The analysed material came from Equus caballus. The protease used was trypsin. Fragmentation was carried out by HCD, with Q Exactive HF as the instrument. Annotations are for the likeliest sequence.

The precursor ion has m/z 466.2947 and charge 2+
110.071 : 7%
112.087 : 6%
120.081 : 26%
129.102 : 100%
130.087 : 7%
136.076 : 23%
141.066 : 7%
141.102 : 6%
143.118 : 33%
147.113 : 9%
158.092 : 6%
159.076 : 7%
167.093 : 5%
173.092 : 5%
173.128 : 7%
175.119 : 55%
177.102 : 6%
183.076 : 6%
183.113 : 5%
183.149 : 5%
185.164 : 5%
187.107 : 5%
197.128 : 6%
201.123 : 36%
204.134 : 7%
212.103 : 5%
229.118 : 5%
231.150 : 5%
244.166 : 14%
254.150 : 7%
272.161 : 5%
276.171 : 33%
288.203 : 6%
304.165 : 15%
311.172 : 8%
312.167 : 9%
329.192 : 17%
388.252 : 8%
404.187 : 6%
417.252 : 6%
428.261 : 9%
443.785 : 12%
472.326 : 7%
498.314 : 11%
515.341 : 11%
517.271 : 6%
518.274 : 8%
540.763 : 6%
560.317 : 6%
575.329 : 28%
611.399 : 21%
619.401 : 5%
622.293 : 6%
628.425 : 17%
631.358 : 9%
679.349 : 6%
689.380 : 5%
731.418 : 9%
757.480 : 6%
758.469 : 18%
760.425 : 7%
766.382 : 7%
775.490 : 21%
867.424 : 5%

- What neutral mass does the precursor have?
  The expression (m/z − 1.00728) × 2 evaluates to 930.575 Da.

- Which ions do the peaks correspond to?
  175.12: y1 +R; 515.34: y4 +AIR; 628.43: y5 +L; 775.49: y6 +F; 388.25: y6++; 304.17: b2 +(+57.02)-VF; 417.25: b3 +L; 757.48: b6 +AIR; 158.09: y1-NH3; 498.31: y4-NH3; 611.40: y5-NH3; 758.47: y6-NH3; 129.10: a1; 276.17: a2; 112.09: imm(R-NH3); 120.08: imm(F)

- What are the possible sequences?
  (+57.02)-VFLAIRR
Est. probability: 85%
Other candidates: none of these (confidence 15%)

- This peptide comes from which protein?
  Stanniocalcin-1 (STC1, A0A9L0R8G6), residues 251 to 257.

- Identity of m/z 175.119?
  m/z 175.119 represents y1, namely the last residue (R), charge 1+.